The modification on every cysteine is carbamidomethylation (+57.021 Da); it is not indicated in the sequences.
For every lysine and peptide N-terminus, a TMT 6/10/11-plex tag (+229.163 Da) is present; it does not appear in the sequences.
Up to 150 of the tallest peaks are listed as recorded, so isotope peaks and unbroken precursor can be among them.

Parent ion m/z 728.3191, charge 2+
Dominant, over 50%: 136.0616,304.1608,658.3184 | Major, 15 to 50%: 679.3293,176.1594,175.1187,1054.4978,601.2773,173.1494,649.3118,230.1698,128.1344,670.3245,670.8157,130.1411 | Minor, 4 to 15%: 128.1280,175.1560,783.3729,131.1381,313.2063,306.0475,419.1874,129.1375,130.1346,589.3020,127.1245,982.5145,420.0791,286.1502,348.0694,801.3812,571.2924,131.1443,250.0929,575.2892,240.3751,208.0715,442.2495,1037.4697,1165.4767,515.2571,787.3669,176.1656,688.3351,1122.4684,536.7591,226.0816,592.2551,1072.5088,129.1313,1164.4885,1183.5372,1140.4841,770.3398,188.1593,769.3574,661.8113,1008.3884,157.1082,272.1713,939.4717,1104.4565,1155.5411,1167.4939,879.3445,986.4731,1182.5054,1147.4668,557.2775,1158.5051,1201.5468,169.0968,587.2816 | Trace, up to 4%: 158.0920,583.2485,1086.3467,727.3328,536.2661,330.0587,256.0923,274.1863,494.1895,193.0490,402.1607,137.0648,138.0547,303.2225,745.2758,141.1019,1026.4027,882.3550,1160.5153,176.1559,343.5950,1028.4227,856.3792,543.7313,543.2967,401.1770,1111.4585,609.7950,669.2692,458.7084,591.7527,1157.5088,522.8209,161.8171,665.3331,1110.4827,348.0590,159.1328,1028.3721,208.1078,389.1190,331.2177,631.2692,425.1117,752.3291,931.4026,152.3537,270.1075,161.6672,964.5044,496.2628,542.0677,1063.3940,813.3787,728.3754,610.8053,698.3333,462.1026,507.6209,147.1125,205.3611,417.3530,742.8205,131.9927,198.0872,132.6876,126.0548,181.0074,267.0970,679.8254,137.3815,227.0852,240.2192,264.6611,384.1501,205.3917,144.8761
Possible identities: {"T(ph)EEPDRDER": "confident"}
Formula: C52[13C]4H92N16[15N]O26P; Share of listed intensity explained: 37%; Cleavages seen: 6 of 8; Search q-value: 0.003; Organism: Homo sapiens
Ion assignments:
* 127.1245 = tag reporter
* 128.1280 = tag reporter
* 128.1344 = tag reporter
* 129.1313 = tag reporter
* 129.1375 = tag reporter
* 130.1346 = tag reporter
* 130.1411 = tag reporter
* 131.1381 = tag reporter
* 131.1443 = tag reporter
* 157.1082 = y_1-H2O
* 158.0920 = y_1-NH3
* 175.1187 = y_1
* 230.1698 = intact tag
* 286.1502 = y_2-H2O
* 304.1608 = y_2
* 401.1770 = y_3-H2O
* 402.1607 = y_3-NH3
* 419.1874 = y_3
* 442.2495 = b_2-H3PO4
* 458.7084 = y_7 2+
* 557.2775 = y_4-H2O
* 571.2924 = b_3-H3PO4
* 575.2892 = y_4
* 669.2692 = b_3
* 679.3293 = parent-H3PO4 2+
* 679.8254 = parent-H3PO4 2+ iso1
* 769.3574 = y_6-H2O
* 770.3398 = y_6-NH3
* 783.3729 = b_5-H3PO4
* 787.3669 = y_6
* 939.4717 = b_6-H3PO4
* 1028.4227 = y_8-NH3
* 1054.4978 = b_7-H3PO4
* 1183.5372 = b_8-H3PO4

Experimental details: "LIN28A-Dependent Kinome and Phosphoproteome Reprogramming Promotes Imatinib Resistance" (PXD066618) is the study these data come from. The sample derives from Homo sapiens. Conditions of this sample: material: cells; medium: IMDM with GlutaMAX and 10% fetal bovine serum; extract: pSer/pThr phosphopeptides (Ti4+-IMAC). Peptides were generated by digestion with trypsin. Fragmentation by HCD; spectra measured on Q Exactive Plus.